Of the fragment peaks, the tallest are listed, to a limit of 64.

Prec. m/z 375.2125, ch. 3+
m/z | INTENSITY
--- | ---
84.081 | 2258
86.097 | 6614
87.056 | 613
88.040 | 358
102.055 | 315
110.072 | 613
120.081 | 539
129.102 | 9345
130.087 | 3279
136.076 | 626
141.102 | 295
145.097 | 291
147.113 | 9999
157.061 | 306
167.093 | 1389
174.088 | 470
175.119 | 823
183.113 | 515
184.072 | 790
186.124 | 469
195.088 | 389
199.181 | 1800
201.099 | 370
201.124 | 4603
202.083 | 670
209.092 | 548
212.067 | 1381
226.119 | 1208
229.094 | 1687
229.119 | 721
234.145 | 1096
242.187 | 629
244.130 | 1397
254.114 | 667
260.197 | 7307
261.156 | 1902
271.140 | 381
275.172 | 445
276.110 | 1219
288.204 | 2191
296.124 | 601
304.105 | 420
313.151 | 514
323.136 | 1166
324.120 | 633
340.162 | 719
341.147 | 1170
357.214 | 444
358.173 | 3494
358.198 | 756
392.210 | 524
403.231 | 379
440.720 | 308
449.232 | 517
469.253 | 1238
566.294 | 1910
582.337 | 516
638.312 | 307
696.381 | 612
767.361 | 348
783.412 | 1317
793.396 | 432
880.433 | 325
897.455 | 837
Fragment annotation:
147.113	y1+
129.102	y1-H2O+
260.197	y2+
86.097	imm(L/I)
358.173	int. NKD
130.087	y1-NH3+
84.081	imm(K-NH3)
199.181	a2+
783.412	y6+
897.455	y7+
242.187	y2-H2O+
87.056	imm(N)
392.210	y6++
449.232	y7++
88.040	imm(D)
880.433	y7-NH3+
440.720	y7-NH3++
Peptide call: ILNKDS[Phospho]LLK (very high)
Chemical formula: C47H87N12O17P
Measured neutral mass: 1122.616 Da

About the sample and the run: Taxon: Borreliella burgdorferi. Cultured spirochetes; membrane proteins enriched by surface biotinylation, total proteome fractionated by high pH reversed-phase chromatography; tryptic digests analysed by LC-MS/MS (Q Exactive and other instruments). The sample: run type: fraction series; strain: B31-5A4; extract: total proteome, high pH reversed-phase fractionation; fraction: fraction 10.